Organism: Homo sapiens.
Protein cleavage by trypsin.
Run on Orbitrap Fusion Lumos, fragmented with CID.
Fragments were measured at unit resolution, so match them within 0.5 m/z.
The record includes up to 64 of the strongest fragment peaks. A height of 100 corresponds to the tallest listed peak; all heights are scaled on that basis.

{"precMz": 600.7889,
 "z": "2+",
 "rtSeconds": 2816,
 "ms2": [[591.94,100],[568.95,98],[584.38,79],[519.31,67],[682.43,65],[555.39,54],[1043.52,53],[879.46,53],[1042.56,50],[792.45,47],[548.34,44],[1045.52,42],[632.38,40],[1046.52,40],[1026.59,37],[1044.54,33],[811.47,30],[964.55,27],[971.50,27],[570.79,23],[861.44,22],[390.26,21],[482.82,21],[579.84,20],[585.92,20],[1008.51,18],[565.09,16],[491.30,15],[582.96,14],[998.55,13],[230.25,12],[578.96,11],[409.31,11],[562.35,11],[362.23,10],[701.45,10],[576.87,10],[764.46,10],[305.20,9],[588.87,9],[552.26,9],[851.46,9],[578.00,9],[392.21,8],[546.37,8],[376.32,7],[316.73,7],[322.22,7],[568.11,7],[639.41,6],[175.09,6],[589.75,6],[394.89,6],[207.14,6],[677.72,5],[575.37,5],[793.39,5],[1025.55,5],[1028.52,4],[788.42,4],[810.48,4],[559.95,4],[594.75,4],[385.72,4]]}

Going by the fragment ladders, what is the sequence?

The precursor at m/z 600.7889 with charge 2+ has a neutral mass of 1199.563 Da.

Beginning at water plus a proton (19.018), read the y ions from the C-terminus:
y1 175.09: +156.07 = R
y2 322.22: +147.13 = F
y3 409.31: +87.09 = S
y5 682.43: +273.12 = a mass that would fit C(+57.02) + L/I, or S + W
y6 811.47: +129.04 = E
Intact peptide (MH+) less the final y ion: 389.10 = C(+57.02) with the terminal +229.16

b series (read from the N-terminus; start 1.007, a proton):
b1 390.26: +389.25 = C(+57.02) with the terminal +229.16
b2 519.31: +129.05 = E
b3 632.38: +113.07 = L/I
b4 792.45: +160.07 = C(+57.02)
b5 879.46: +87.01 = S
b6 1026.59: +147.13 = F
Step from the final b ion to the whole peptide (MH+ - H2O): 155.97 = R

[TMT6plex]-C[Carbamidomethyl]ELC[Carbamidomethyl]SFR matches; calculated mass 1199.563 Da. The masses do not tell L from I, so that choice is not read from the ladders.

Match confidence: confident, 99%
Ions assigned:
175.09 → y1
305.20 → y2-NH3
322.22 → y2
362.23 → a1
390.26 → b1
392.21 → y3-NH3
409.31 → y3
491.30 → a2
519.31 → b2
552.26 → y4-NH3
591.94 → prec-H2O++
632.38 → b3
682.43 → y5
764.46 → a4
792.45 → b4
811.47 → y6
851.46 → a5
861.44 → b5-H2O
879.46 → b5
998.55 → a6
1008.51 → b6-H2O
1026.59 → b6